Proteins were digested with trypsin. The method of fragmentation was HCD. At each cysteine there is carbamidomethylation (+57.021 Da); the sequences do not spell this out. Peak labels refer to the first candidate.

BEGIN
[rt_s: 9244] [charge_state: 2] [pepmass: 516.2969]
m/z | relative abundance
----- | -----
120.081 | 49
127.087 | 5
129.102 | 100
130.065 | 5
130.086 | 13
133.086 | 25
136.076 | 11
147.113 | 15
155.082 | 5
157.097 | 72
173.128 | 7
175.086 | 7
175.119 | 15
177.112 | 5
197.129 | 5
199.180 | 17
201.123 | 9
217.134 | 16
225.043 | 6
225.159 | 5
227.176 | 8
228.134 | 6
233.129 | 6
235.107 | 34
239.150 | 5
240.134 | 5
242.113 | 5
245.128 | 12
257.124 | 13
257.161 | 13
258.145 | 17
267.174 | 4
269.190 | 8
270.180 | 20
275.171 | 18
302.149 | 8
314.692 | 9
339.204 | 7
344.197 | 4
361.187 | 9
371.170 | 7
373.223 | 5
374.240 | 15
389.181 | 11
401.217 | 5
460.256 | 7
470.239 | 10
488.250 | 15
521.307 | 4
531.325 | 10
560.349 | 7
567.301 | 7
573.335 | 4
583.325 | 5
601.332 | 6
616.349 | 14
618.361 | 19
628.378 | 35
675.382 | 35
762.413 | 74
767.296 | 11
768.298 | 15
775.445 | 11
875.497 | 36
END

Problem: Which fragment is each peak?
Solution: 120.08 [immonium F]; 127.09 [int(GP-CO)]; 129.10 [a1]; 130.09 [y1-NH3]; 147.11 [y1]; 155.08 [int(GP)]; 157.10 [b1]; 173.13 [int(LS-CO)]; 201.12 [int(LS)]; 217.13 [int(PF-CO)]; 228.13 [int(VQ)]; 242.11 [int(SGP)]; 245.13 [int(PF)]; 257.16 [y2-H2O]; 258.15 [y2-NH3]; 270.18 [b2]; 275.17 [y2]; 302.15 [int(GPF)]; 339.20 [b3-H2O]; 344.20 [int(PFV)]; 374.24 [y3]; 389.18 [int(SGPF)]; 401.22 [int(GPFV)]; 521.31 [y4]; 601.33 [y5-NH3]; 618.36 [y5]; 675.38 [y6]; 762.41 [y7]; 875.50 [y8]

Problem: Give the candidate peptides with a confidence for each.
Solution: (carb)-ILSGPFVQK (confidence 99%)

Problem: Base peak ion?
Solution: The identity of the m/z 129.102 peak is a1: the first residue (I), charge 1+, minus CO.

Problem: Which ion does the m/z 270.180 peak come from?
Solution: The identity of the m/z 270.180 peak is b2: the first 2 residues (IL), charge 1+.

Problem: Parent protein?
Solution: Trifunctional purine biosynthetic protein adenosine-3 (GART, P22102), residues 898 to 906.

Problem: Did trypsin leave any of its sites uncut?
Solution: No site was missed.